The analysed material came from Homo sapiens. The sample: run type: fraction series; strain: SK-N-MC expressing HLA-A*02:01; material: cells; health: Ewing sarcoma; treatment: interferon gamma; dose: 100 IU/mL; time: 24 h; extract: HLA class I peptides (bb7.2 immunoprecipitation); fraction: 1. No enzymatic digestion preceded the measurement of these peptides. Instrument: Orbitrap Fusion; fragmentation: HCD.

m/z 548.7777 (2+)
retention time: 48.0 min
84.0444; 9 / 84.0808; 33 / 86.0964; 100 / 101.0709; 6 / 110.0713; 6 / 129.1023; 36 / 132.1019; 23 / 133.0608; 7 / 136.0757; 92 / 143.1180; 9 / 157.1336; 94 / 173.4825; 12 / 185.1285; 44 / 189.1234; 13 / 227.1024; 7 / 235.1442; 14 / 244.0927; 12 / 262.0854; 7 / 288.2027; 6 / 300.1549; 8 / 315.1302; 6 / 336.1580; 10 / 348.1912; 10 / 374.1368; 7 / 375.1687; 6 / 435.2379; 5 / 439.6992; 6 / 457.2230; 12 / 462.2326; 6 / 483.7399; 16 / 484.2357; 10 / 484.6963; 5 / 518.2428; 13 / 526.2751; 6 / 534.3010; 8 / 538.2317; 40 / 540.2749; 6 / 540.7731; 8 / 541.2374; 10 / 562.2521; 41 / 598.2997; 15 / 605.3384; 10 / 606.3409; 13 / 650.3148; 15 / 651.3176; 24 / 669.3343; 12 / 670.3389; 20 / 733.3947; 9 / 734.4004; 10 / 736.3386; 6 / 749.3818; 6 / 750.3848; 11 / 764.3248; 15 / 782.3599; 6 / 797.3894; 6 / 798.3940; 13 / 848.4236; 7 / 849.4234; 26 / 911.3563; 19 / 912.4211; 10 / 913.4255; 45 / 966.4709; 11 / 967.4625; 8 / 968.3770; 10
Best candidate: ALDQAYM(ox)RI
Confidence: secure
Mods: oxidation on M7; Chemical formula: C47H77N13O15S; Calculated mass: 1095.5383 Da; Mass error: +2.3 ppm; Share of listed intensity explained: 43%; Bond coverage: 7 of 8; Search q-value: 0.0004; Source protein: Janus kinase and microtubule-interacting protein 2 (JAKMIP2, Q96AA8); Species: Homo sapiens; Precursor neutral mass: 1095.541 Da; Order not fixed by the main ion series: A1-L2
Peak identities:
84.0444; 9 <immonium Q-NH3> / 84.0808; 33 <none> / 86.0964; 100 <immonium L/I> / 101.0709; 6 <immonium Q> / 110.0713; 6 <none> / 129.1023; 36 <none> / 132.1019; 23 <y1+> / 133.0608; 7 <none> / 136.0757; 92 <immonium Y> / 143.1180; 9 <none> / 157.1336; 94 <a2+> / 173.4825; 12 <none> / 185.1285; 44 <b2+> / 189.1234; 13 <none> / 227.1024; 7 <none> / 235.1442; 14 <none> / 244.0927; 12 <none> / 262.0854; 7 <none> / 288.2027; 6 <y2+> / 300.1549; 8 <b3+> / 315.1302; 6 <internal-DQA> / 336.1580; 10 <none> / 348.1912; 10 <none> / 374.1368; 7 <none> / 375.1687; 6 <none> / 435.2379; 5 <y3+> / 439.6992; 6 <none> / 457.2230; 12 <none> / 462.2326; 6 <none> / 483.7399; 16 <none> / 484.2357; 10 <none> / 484.6963; 5 <none> / 518.2428; 13 <none> / 526.2751; 6 <none> / 534.3010; 8 <y4-CH4SO+> / 538.2317; 40 <none> / 540.2749; 6 <none> / 540.7731; 8 <none> / 541.2374; 10 <none> / 562.2521; 41 <none> / 598.2997; 15 <y4+> / 605.3384; 10 <y5-CH4SO+> / 606.3409; 13 <none> / 650.3148; 15 <none> / 651.3176; 24 <none> / 669.3343; 12 <y5+> / 670.3389; 20 <none> / 733.3947; 9 <y6-CH4SO+> / 734.4004; 10 <none> / 736.3386; 6 <none> / 749.3818; 6 <none> / 750.3848; 11 <none> / 764.3248; 15 <none> / 782.3599; 6 <none> / 797.3894; 6 <y6+> / 798.3940; 13 <none> / 848.4236; 7 <y7-CH4SO+> / 849.4234; 26 <none> / 911.3563; 19 <none> / 912.4211; 10 <y7+> / 913.4255; 45 <none> / 966.4709; 11 <none> / 967.4625; 8 <none> / 968.3770; 10 <none>